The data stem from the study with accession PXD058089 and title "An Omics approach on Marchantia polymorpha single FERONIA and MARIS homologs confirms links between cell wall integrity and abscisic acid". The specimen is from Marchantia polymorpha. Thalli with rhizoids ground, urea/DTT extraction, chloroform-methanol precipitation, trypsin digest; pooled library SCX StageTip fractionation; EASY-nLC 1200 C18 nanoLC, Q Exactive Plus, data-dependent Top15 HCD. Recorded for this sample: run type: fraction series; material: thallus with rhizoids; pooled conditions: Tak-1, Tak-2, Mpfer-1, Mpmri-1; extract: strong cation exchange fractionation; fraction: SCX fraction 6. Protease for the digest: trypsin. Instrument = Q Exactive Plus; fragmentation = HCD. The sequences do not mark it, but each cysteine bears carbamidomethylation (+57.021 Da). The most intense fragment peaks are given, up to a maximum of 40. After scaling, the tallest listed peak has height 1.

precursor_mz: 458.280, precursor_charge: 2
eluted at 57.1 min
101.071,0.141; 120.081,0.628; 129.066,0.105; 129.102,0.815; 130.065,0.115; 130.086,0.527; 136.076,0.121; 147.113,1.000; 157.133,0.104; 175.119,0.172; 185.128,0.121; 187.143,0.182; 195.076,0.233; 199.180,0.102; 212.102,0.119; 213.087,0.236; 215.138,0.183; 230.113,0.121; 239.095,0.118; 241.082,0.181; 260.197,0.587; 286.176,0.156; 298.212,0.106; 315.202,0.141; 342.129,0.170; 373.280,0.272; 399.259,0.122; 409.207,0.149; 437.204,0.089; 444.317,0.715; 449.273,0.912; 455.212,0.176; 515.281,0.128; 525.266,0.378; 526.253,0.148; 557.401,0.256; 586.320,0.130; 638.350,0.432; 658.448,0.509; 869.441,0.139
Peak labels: 147.113 y1 +K | 260.197 y2 +I | 373.280 y3 +L | 444.317 y4 +A | 557.401 y5 +L | 658.448 y6 +T | 129.102 y1-H2O | 130.086 y1-NH3 | 241.082 b2-NH3 | 342.129 b3-NH3 | 455.212 b4-NH3 | 525.266 b5-H2O | 526.253 b5-NH3 | 638.350 b6-H2O | 101.071 a1 | 230.113 a2 | 449.273 parent-H2O++ | 157.133 int. LA-CO | 185.128 int. LA | 187.143 int. TL-CO | 215.138 int. TL | 286.176 int. TLA | 298.212 int. LAL | 399.259 int. TLAL
First choice: QETLALIK
Match confidence: 99%
PTMs: none | Formula: C41H74N10O13 | Calculated mass: 914.5437 Da | Matched intensity: 75% | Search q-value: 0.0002 | Precursor neutral mass: 914.545 Da